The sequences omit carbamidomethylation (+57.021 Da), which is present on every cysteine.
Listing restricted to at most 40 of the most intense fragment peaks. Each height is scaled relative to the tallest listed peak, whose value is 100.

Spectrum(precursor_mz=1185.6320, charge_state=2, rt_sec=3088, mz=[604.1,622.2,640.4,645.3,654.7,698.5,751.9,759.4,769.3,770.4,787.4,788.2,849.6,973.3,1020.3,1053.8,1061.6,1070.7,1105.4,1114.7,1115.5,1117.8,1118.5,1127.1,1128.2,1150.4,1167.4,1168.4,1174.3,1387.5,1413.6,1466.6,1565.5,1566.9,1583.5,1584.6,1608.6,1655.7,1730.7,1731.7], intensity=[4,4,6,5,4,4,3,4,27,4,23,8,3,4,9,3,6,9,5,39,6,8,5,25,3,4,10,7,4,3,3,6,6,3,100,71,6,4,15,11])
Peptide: AAPSVTLFPPSSEELQANKATLV, probability 90%
Calculated monoisotopic mass: 2369.2478 Da; Bonds covered: 8 of 22; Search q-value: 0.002; Observed mass: 2369.249 Da; Cleavage: one end was not made by the enzyme
What each peak is: y6+ = 645.3, y15+ = 1583.5, y16+ = 1730.7, y21++ = 1114.7, b7+ = 640.4, b8+ = 787.4, b14+ = 1413.6, b20++ = 1020.3, b21++ = 1070.7, b22++ = 1127.1, b7-H2O+ = 622.2, b8-H2O+ = 769.3, a8+ = 759.4, b8-H2O+ isotope = 770.4, b8+ isotope = 788.2, y15+ isotope = 1584.6, y16+ isotope = 1731.7

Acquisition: This sample is of Homo sapiens origin. Experimental condition: run type: fraction series; strain: OECM-1 and SCC4 cell lysate (mixed); material: antigens immunoprecipitated with salivary IgA; treatment: pull-down with pooled salivary IgA (peptide M beads); extract: SDS-PAGE in-gel tryptic digest; fraction: gel slice 08. Protein cleavage by trypsin. The instrument was LTQ Orbitrap XL, and the fragmentation method was CID. Fragments were measured at unit resolution, so match them within 0.5 m/z.